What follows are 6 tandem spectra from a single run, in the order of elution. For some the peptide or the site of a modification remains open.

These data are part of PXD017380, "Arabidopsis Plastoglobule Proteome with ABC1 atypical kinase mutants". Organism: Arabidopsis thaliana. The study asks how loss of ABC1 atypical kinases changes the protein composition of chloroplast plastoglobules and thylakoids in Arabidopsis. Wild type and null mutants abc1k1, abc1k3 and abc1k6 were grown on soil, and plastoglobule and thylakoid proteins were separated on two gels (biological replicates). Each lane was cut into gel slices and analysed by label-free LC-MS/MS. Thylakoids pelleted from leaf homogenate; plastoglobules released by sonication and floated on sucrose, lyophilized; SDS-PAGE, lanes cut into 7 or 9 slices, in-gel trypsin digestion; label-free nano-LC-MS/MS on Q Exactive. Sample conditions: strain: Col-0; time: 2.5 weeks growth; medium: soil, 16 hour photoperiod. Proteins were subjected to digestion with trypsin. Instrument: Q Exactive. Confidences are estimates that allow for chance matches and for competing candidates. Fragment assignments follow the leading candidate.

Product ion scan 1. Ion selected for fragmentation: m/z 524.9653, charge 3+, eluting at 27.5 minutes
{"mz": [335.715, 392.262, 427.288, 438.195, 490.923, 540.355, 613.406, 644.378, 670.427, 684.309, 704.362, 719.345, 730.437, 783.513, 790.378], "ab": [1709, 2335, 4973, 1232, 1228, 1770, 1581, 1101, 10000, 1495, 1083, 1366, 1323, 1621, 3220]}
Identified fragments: 613.406 y(5) | 670.427 y(6) | 335.715 y(6)(2+) | 783.513 y(7) | 392.262 y(7)(2+) | 719.345 b(6) | 790.378 b(7) | 438.195 b(4)-NH3
Interpretation: NPDKYTALGAK[Carbamidomethyl]IPK (confidence 35%); alternatively another sequence or form (confidence 65%)

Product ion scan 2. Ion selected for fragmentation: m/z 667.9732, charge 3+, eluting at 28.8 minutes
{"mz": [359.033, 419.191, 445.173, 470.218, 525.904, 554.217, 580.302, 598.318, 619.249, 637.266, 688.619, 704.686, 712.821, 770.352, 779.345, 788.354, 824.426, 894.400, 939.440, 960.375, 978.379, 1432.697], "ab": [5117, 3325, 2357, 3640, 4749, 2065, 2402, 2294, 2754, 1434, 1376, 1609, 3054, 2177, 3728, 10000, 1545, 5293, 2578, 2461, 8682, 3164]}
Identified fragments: 419.191 y(3) | 637.266 y(4) | 978.379 y(7) | 788.354 y(12)(2+) | 894.400 y(14)(2+) | 619.249 y(4)-H2O | 960.375 y(7)-H2O | 779.345 y(12)-H2O(2+) | 554.217 internal PDPED
Interpretation: TIPDPEDKKPEDW[Dioxidation]DER (confidence 40%); alternatively another sequence or form (confidence 60%)

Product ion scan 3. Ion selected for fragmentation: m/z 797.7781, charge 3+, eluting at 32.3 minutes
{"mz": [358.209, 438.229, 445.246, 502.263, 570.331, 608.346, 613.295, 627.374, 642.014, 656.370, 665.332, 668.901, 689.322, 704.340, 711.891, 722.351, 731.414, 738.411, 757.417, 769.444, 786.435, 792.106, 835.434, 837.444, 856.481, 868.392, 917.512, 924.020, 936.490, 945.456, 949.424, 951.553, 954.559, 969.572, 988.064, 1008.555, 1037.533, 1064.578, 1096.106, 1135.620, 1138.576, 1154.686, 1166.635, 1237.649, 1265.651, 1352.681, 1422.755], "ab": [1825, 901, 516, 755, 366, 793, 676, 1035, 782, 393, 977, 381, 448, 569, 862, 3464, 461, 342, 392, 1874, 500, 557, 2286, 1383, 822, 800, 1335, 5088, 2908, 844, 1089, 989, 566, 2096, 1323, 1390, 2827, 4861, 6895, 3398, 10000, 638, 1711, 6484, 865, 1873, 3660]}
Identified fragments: 358.209 y(3) | 445.246 y(4) | 502.263 y(5) | 665.332 y(6) | 722.351 y(7) | 835.434 y(8) | 936.490 y(9) | 1037.533 y(10) | 1138.576 y(11) | 1237.649 y(12) | 1422.755 y(13) | 711.891 y(13)(2+) | 924.020 y(17)(2+) | 988.064 y(18)(2+) | 1096.106 y(20)(2+) | 856.481 b(8) | 969.572 b(9) | 1154.686 b(10) | 627.374 b(11)(2+) | 704.340 y(7)-H2O | 951.553 b(9)-H2O | 668.901 b(12)-H2O(2+) | 1008.555 b(19)-H2O(2+) | 792.106 precursor-NH3(3+)
Interpretation: TVTDKPTLIK[Carbamidomethyl]VTTTIGYGSPNK (confidence 90%)

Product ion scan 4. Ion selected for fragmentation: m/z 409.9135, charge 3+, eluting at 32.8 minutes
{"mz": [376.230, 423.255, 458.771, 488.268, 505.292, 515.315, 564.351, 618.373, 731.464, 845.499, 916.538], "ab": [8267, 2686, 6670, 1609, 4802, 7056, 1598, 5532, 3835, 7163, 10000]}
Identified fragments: 505.292 y(3) | 618.373 y(4) | 731.464 y(5) | 845.499 y(6) | 423.255 y(6)(2+) | 916.538 y(7) | 458.771 y(7)(2+) | 515.315 y(8)(2+) | 376.230 y(9)(3+) | 488.268 y(3)-NH3
Interpretation: TPLANLIRW[Oxidation]K (confidence 75%); alternatively another sequence or form (confidence 25%)

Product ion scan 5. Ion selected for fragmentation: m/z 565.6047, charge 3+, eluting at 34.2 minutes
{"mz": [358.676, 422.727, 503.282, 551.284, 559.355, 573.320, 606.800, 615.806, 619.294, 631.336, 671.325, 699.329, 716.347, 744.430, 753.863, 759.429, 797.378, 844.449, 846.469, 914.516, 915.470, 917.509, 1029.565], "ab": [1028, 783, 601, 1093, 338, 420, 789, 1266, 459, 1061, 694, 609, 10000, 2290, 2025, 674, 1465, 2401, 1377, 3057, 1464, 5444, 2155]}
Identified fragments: 716.347 y(6) | 358.676 y(6)(2+) | 844.449 y(7) | 422.727 y(7)(2+) | 915.470 y(8) | 551.284 y(9)(2+) | 615.806 y(10)(2+) | 753.863 y(12)(2+) | 797.378 y(13)(2+) | 699.329 y(6)-NH3 | 606.800 y(10)-H2O(2+) | 671.325 y(11)-H2O(2+)
Interpretation: TSFEEWAKP[Oxidation]GHFSR (confidence 45%); alternatively TSFEEWAKPGH[Oxidation]FSR (confidence 25%); alternatively another sequence or form (confidence 30%)
Same sequence; the site is what is uncertain.

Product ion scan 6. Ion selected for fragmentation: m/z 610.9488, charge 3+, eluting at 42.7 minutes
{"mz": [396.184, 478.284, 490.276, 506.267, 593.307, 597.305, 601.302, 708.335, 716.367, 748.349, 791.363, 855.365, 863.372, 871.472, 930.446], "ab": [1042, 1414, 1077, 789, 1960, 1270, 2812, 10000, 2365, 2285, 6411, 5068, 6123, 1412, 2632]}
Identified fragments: 478.284 y(3) | 593.307 y(4) | 708.335 y(5) | 855.365 y(6) | 748.349 b(6) | 863.372 b(7)
Interpretation: DEKDLFDIM[Oxidation]DDW[Trp->Kynurenin]LR (confidence 40%); alternatively another sequence or form (confidence 60%)